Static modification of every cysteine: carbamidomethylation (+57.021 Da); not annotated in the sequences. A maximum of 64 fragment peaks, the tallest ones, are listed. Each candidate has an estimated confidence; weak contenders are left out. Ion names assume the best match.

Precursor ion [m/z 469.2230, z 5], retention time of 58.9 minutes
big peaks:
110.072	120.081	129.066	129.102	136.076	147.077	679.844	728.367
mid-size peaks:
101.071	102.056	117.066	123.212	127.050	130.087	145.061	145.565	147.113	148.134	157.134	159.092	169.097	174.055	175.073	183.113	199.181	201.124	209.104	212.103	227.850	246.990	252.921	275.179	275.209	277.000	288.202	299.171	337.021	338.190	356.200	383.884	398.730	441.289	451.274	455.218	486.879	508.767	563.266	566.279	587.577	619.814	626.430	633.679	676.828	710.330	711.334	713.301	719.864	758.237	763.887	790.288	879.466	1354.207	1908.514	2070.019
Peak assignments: 147.113 (y1 +K), 275.179 (y4²⁺ +FVR), 879.466 (y7 +SQD), 508.767 (y8²⁺ +H), 566.279 (y9²⁺ +D), 679.844 (y11²⁺ +NI), 728.367 (y12²⁺ +P), 763.887 (y13²⁺ +A), 175.073 (b2 +SS), 129.102 (y1-H2O), 130.087 (y1-NH3), 719.864 (y12-NH3²⁺), 147.077 (a2), 101.071 (imm Q), 110.072 (imm H), 120.081 (imm F)
Possible identities:
1. SSGDNFHAAPNIDHSQDFVRK: fairly confident
Modifications: none
Mass error: -2.1 ppm
Matched intensity: 40%
Bonds covered: 9 of 20
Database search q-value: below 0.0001
Observed mass: 2341.079 Da
Stretches of unproven order: G3-A8, N11-I12, S15-D17, F18-R20

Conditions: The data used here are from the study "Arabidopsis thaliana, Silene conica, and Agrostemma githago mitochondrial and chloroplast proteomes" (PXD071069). Percoll-gradient chloroplasts from rosette leaves; lysis with PreOmics iST buffer, S-trap trypsin digestion; nanoLC (EASY-nLC 1200, Aurora 25 cm C18, 160 min gradient) on Q Exactive HF, positive ESI, data-dependent top-12 MS/MS; label-free quantification. Conditions of this sample: organism: Arabidopsis thaliana; strain: Col-0; material: purified chloroplasts from rosette leaves; time: about 9 weeks after sowing; medium: potting mix, short day (10 h light); extract: PreOmics iST lysis, S-trap tryptic digest. Protease: trypsin. Setup: Q Exactive HF, HCD.